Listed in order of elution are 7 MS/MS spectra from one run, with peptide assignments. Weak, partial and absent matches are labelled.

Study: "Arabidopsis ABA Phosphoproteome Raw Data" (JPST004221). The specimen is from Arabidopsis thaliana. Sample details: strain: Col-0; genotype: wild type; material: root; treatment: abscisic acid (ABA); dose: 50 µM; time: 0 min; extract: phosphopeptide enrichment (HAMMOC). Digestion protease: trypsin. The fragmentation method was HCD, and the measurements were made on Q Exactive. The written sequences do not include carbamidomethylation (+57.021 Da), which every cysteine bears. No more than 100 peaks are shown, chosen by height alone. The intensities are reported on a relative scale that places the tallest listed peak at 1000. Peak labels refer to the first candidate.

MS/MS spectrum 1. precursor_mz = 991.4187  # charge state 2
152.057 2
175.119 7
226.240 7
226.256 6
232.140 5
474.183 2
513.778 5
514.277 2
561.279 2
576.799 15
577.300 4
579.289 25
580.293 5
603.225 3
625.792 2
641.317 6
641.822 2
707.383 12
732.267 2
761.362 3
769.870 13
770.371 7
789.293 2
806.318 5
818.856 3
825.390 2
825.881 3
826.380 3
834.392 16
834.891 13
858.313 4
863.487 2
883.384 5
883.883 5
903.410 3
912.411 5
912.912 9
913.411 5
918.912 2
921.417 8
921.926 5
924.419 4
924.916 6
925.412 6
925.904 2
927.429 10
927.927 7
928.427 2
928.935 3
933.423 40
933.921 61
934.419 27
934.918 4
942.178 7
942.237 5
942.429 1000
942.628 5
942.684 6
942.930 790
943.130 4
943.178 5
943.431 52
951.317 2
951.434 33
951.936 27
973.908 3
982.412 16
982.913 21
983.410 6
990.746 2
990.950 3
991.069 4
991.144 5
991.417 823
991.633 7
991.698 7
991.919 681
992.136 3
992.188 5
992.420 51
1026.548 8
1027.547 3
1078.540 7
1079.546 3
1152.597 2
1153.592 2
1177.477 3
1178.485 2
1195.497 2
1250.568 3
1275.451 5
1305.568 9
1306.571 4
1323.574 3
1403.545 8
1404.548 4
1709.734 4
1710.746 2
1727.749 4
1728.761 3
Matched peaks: {"175.119": "y1", "232.140": "y2", "579.289": "y5", "707.383": "y6", "863.487": "y7", "1026.548": "y8", "513.778": "y8++", "1250.568": "y10", "625.792": "y10++", "818.856": "y13++", "883.384": "y14++", "474.183": "b4", "603.225": "b5", "732.267": "b6", "789.293": "b7", "1275.451": "b10", "1403.545": "b11", "561.279": "y5-H2O", "1152.597": "y10-H3PO4", "576.799": "y10-H3PO4++", "641.317": "y11-H3PO4++", "769.870": "y13-H3PO4++", "834.392": "y14-H3PO4++", "858.313": "b8-H3PO4", "1177.477": "b10-H3PO4", "1305.568": "b11-H3PO4", "1709.734": "b15-H3PO4", "942.429": "precursor-H3PO4++", "982.412": "precursor-H2O++", "982.913": "precursor-NH3++", "991.417": "precursor++", "514.277": "y8++ 13C", "577.300": "y10-H3PO4++ 13C", "580.293": "y5 13C", "641.822": "y11-H3PO4++ 13C", "770.371": "y13-H3PO4++ 13C", "834.891": "y14-H3PO4++ 13C", "883.883": "y14++ 13C", "942.930": "precursor-H3PO4++ 13C", "943.431": "precursor-H3PO4++ 13C2", "983.410": "precursor-NH3++ 13C", "991.919": "precursor++ 13C", "992.420": "precursor++ 13C2", "1027.547": "y8 13C", "1153.592": "y10-H3PO4 13C", "1178.485": "b10-H3PO4 13C", "1306.571": "b11-H3PO4 13C", "1404.548": "b11 13C", "1710.746": "b15-H3PO4 13C"}
ID: SEEQEEGS[Phospho]YRKPSYGR - high, 90%
Monoisotopic mass: 1980.8215 Da
Precursor mass error: +0.7 ppm
Order not fixed by the main ion series: S1-E2, P12-Y14

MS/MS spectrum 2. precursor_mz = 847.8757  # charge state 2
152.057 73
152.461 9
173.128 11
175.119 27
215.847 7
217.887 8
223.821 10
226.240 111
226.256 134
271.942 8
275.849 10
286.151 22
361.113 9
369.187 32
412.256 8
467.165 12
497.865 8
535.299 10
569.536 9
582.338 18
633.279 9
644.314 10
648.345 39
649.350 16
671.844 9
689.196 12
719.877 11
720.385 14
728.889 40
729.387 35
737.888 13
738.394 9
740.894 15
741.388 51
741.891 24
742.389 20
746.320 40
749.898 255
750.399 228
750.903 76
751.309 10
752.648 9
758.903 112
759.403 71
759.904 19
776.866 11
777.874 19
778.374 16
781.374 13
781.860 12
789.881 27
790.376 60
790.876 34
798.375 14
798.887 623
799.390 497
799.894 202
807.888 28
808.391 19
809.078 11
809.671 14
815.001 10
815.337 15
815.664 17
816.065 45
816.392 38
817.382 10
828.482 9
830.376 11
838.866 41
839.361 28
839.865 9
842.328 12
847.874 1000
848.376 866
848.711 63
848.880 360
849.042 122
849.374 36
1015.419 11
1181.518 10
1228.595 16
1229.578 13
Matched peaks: {"175.119": "y1", "1228.595": "y10", "286.151": "b2", "467.165": "b3", "582.338": "y5-H3PO4", "369.187": "b3-H3PO4", "1181.518": "b10-H3PO4", "798.887": "precursor-H3PO4++", "838.866": "precursor-H2O++", "847.874": "precursor++", "799.390": "precursor-H3PO4++ 13C", "799.894": "precursor-H3PO4++ 13C2", "839.361": "precursor-H2O++ 13C", "839.865": "precursor-H2O++ 13C2", "848.376": "precursor++ 13C", "848.880": "precursor++ 13C2", "849.374": "precursor++ 13C3"}
ID: RET[Phospho]GFSTRPS[Phospho]LQR - moderate, 75%; else RET[Phospho]GFS[Phospho]TRPSLQR - very low, 5%

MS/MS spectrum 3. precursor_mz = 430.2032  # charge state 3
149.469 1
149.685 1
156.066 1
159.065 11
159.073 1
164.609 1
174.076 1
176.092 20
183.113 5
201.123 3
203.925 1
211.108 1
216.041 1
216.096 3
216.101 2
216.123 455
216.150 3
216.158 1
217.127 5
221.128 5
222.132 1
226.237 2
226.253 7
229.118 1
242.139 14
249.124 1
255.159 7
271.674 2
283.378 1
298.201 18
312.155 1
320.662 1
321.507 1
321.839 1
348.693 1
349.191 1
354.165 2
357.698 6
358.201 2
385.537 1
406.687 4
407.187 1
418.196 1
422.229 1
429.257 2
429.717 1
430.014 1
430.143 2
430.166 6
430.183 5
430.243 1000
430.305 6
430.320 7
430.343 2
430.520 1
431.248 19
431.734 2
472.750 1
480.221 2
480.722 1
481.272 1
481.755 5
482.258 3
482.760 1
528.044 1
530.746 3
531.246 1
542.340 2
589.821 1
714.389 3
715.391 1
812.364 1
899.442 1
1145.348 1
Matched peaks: {"320.662": "y5++", "812.364": "y7", "406.687": "y7++", "480.221": "y8++", "530.746": "y9++", "354.165": "y9+++", "229.118": "b2", "542.340": "y5-H3PO4", "271.674": "y5-H3PO4++", "714.389": "y7-H3PO4", "357.698": "y7-H3PO4++", "481.755": "y9-H3PO4++", "211.108": "b2-H2O", "312.155": "b3-H2O", "201.123": "a2", "358.201": "y7-H3PO4++ 13C", "407.187": "y7++ 13C", "480.722": "y8++ 13C", "482.258": "y9-H3PO4++ 13C", "482.760": "y9-H3PO4++ 13C2", "531.246": "y9++ 13C", "715.391": "y7-H3PO4 13C"}
ID: EVTFGDLGS[Phospho]KR - low, 55%

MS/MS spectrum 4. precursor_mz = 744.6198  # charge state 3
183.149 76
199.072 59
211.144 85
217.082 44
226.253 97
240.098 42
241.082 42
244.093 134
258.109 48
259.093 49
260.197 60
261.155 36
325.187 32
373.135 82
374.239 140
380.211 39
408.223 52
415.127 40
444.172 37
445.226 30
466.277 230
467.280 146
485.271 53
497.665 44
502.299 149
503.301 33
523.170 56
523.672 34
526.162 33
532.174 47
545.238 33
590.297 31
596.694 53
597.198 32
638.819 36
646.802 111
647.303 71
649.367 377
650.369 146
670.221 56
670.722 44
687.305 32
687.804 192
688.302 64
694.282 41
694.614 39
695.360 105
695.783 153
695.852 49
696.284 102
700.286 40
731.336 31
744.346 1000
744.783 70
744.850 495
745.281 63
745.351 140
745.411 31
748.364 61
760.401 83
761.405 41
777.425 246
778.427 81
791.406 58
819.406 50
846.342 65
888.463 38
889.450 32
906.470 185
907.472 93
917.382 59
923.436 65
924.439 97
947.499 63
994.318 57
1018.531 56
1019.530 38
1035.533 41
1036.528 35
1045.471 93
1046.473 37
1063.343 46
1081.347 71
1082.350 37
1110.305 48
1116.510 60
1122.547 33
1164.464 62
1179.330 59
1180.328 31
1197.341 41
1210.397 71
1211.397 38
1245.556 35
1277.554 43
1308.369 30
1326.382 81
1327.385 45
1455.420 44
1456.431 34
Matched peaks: {"260.197": "y2", "374.239": "y3", "502.299": "y4", "649.367": "y5", "325.187": "y5++", "777.425": "y6", "906.470": "y7", "1122.547": "y9", "731.336": "y12++", "199.072": "b2", "1110.305": "b9", "1197.341": "b10", "1326.382": "b11", "1455.420": "b12", "485.271": "y4-NH3", "760.401": "y6-NH3", "888.463": "y7-H2O", "889.450": "y7-NH3", "445.226": "y7-NH3++", "415.127": "b4-H3PO4", "1179.330": "b10-H2O", "1308.369": "b11-H2O", "503.301": "y4 13C", "650.369": "y5 13C", "761.405": "y6-NH3 13C", "778.427": "y6 13C", "907.472": "y7 13C", "1180.328": "b10-H2O 13C", "1327.385": "b11 13C", "1456.431": "b12 13C"}
ID: [Gln->pyro-Glu]-QSS[Phospho]M[Oxidation]EEHDSSEEQFQNLK - high, 90%; else [Gln->pyro-Glu]-QS[Phospho]SM[Oxidation]EEHDSSEEQFQNLK - very low, 5%
Monoisotopic mass: 2230.8362 Da
Precursor mass error: +0.6 ppm
Order not fixed by the main ion series: Q1-S2, S3-E6, H7-S9, L17-K18

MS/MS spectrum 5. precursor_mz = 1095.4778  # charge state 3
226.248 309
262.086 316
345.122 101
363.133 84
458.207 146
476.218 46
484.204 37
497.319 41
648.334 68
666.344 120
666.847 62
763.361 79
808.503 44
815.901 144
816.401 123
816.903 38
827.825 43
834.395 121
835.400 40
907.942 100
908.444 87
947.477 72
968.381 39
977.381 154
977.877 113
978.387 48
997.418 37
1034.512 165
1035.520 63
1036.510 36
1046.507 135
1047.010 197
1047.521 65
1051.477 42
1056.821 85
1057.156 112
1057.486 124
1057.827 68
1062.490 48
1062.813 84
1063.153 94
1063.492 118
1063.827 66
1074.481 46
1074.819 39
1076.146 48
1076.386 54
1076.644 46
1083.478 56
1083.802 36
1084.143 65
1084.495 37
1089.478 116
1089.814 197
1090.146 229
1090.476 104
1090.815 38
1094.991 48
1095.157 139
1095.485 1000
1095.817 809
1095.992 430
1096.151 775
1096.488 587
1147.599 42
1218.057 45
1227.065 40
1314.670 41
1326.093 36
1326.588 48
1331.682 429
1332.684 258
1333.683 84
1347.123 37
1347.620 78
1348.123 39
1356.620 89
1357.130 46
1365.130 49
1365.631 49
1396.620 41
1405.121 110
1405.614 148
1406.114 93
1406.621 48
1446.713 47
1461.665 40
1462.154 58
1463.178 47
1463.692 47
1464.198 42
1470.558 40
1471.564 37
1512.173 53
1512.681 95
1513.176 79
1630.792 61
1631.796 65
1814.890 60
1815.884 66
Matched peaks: {"648.334": "y6", "763.361": "y7", "834.395": "y8", "947.477": "y9", "1034.512": "y10", "1147.599": "y11", "1331.682": "y13", "666.344": "y13++", "1446.713": "y14", "1630.792": "y16", "815.901": "y16++", "1814.890": "y18", "907.942": "y18++", "1326.093": "y25++", "1405.121": "y27++", "1461.665": "y28++", "1512.173": "y29++", "262.086": "b2", "363.133": "b3", "476.218": "b4", "1470.558": "b13", "827.825": "b15++", "977.381": "b18++", "1314.670": "y13-NH3", "345.122": "b3-H2O", "458.207": "b4-H2O", "968.381": "b18-H2O++", "1089.478": "precursor-H2O+++", "1095.485": "precursor+++", "484.204": "int PSPSD", "666.847": "y13++ 13C", "816.401": "y16++ 13C", "816.903": "y16++ 13C2", "835.400": "y8 13C", "908.444": "y18++ 13C", "977.877": "b18++ 13C", "978.387": "b18++ 13C2", "1035.520": "y10 13C", "1089.814": "precursor-H2O+++ 13C", "1090.146": "precursor-H2O+++ 13C2", "1090.476": "precursor-H2O+++ 13C3", "1095.817": "precursor+++ 13C", "1096.151": "precursor+++ 13C2", "1096.488": "precursor+++ 13C3", "1326.588": "y25++ 13C", "1332.684": "y13 13C", "1333.683": "y13 13C2", "1405.614": "y27++ 13C", "1406.114": "y27++ 13C2", "1406.621": "y27++ 13C3", "1462.154": "y28++ 13C", "1471.564": "b13 13C", "1512.681": "y29++ 13C", "1513.176": "y29++ 13C2", "1631.796": "y16 13C", "1815.884": "y18 13C"}
ID: NM[Oxidation]TLGTTSS[Phospho]QSHEPSPSDPSLSLADNTNATK - low, 45%; else NM[Oxidation]TLGTTS[Phospho]SQSHEPSPSDPSLSLADNTNATK - low, 40%; else NM[Oxidation]TLGTTSSQS[Phospho]HEPSPSDPSLSLADNTNATK - very low, 15%

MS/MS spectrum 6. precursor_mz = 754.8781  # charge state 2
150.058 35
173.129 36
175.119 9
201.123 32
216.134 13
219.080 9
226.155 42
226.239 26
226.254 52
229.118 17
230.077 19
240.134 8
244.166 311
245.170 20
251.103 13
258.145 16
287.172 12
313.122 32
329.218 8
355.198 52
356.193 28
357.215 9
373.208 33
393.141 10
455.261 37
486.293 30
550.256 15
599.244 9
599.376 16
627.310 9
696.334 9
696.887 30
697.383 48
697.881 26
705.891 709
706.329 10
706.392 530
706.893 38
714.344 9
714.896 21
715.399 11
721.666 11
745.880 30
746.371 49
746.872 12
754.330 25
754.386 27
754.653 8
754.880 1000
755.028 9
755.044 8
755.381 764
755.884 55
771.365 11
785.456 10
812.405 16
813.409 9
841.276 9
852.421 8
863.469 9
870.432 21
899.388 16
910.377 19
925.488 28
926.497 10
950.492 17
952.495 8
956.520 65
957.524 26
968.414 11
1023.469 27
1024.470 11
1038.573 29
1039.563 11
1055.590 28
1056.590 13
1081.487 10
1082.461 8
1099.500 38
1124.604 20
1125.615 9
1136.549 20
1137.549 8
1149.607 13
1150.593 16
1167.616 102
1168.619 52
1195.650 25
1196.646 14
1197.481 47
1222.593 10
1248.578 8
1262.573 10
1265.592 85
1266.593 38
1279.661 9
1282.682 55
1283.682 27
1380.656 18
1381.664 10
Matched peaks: {"244.166": "y2", "373.208": "y3", "486.293": "y4", "599.376": "y5", "785.456": "y6", "956.520": "y8", "1055.590": "y9", "1222.593": "y10", "1380.656": "y12", "216.134": "b2", "287.172": "b3", "910.377": "b8", "1023.469": "b9", "1136.549": "b10", "1265.592": "b11", "226.155": "y2-H2O", "355.198": "y3-H2O", "1124.604": "y10-H3PO4", "1195.650": "y11-H3PO4", "1282.682": "y12-H3PO4", "356.193": "b4-H3PO4", "455.261": "b5-H3PO4", "812.405": "b8-H3PO4", "925.488": "b9-H3PO4", "1038.573": "b10-H3PO4", "1167.616": "b11-H3PO4", "705.891": "precursor-H3PO4++", "745.880": "precursor-H2O++", "746.371": "precursor-NH3++", "754.880": "precursor++", "245.170": "y2 13C", "706.392": "precursor-H3PO4++ 13C", "706.893": "precursor-H3PO4++ 13C2", "746.872": "precursor-NH3++ 13C", "755.381": "precursor++ 13C", "755.884": "precursor++ 13C2", "813.409": "b8-H3PO4 13C", "926.497": "b9-H3PO4 13C", "957.524": "y8 13C", "1024.470": "b9 13C", "1056.590": "y9 13C", "1125.615": "y10-H3PO4 13C", "1137.549": "b10 13C", "1168.619": "b11-H3PO4 13C", "1196.646": "y11-H3PO4 13C", "1266.593": "b11 13C", "1283.682": "y12-H3PO4 13C", "1381.664": "y12 13C"}
ID: KSAS[Phospho]VGNWILEPK - very high, 99%
Monoisotopic mass: 1507.7436 Da
Precursor mass error: -1.3 ppm
Order not fixed by the main ion series: G6-N7, P12-K13

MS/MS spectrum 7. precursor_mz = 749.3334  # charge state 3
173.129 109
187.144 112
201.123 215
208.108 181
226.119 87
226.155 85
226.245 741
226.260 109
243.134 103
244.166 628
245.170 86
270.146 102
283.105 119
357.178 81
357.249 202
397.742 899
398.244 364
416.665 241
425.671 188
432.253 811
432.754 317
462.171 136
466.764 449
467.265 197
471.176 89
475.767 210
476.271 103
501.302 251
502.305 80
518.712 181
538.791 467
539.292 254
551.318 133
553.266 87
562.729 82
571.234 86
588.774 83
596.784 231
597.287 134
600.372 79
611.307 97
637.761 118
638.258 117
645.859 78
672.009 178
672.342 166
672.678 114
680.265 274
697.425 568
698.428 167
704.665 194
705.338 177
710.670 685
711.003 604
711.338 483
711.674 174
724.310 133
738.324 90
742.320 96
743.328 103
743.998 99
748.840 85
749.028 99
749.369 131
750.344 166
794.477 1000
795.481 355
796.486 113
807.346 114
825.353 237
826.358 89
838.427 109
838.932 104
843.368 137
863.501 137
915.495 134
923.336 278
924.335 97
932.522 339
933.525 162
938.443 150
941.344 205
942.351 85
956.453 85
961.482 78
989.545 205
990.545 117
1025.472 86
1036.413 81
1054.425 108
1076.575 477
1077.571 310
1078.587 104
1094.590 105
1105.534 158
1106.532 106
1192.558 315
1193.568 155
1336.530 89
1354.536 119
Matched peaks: {"244.166": "y2", "357.249": "y3", "501.302": "y5", "600.372": "y6", "697.425": "y7", "794.477": "y8", "397.742": "y8++", "961.482": "y9", "1105.534": "y11", "553.266": "y11++", "1192.558": "y12", "596.784": "y12++", "201.123": "b2", "680.265": "b6", "941.344": "b8", "1054.425": "b9", "226.155": "y2-H2O", "863.501": "y9-H3PO4", "432.253": "y9-H3PO4++", "475.767": "y10-H3PO4++", "1094.590": "y12-H3PO4", "270.146": "b3-H2O", "357.178": "b4-H3PO4", "742.320": "b7-H3PO4", "843.368": "b8-H3PO4", "923.336": "b8-H2O", "956.453": "b9-H3PO4", "1036.413": "b9-H2O", "1354.536": "b13-H3PO4", "173.129": "a2", "743.328": "precursor-H2O+++", "226.119": "int PQ", "551.318": "int PPVGSL", "245.170": "y2 13C", "398.244": "y8++ 13C", "432.754": "y9-H3PO4++ 13C", "476.271": "y10-H3PO4++ 13C", "502.305": "y5 13C", "597.287": "y12++ 13C", "698.428": "y7 13C", "795.481": "y8 13C", "796.486": "y8 13C2", "924.335": "b8-H2O 13C", "942.351": "b8 13C", "1106.532": "y11 13C", "1193.568": "y12 13C"}
ID: LSSS[Phospho]PQCTLSGSS[Phospho]PPVGSLPK - moderate, 70%; else LSS[Phospho]SPQCTLSGSS[Phospho]PPVGSLPK - very low, 25%